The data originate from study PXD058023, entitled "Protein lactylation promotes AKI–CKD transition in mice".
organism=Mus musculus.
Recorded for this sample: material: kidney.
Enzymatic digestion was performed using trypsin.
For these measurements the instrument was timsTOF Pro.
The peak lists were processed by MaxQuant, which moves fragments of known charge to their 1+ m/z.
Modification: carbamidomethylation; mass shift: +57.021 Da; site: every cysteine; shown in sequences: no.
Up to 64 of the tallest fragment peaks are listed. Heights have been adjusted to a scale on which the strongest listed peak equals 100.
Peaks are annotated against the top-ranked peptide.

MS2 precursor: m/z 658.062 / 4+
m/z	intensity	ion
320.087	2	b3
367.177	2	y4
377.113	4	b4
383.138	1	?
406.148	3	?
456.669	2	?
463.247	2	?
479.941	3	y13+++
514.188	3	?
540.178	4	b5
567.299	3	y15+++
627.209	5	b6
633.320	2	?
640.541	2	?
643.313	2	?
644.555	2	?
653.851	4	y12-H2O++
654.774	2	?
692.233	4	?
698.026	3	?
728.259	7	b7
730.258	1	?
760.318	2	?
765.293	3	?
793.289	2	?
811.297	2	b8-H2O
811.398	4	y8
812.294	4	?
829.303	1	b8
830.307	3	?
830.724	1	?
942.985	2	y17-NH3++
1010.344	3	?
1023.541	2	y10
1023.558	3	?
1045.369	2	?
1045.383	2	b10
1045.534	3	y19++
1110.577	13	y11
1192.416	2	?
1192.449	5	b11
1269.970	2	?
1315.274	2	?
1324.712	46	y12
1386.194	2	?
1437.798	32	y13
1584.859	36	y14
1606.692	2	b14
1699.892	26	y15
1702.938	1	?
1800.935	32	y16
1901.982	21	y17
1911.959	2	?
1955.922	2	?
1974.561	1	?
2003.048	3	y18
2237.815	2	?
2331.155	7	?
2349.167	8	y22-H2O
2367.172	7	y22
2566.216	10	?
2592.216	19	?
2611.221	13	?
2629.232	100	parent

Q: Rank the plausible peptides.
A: DM[Oxidation]GGYSTTTDFIK[hydroxyisobutyryl]SVIGHLHPHGG, probability 90%

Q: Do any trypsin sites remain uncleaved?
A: The peptide contains none.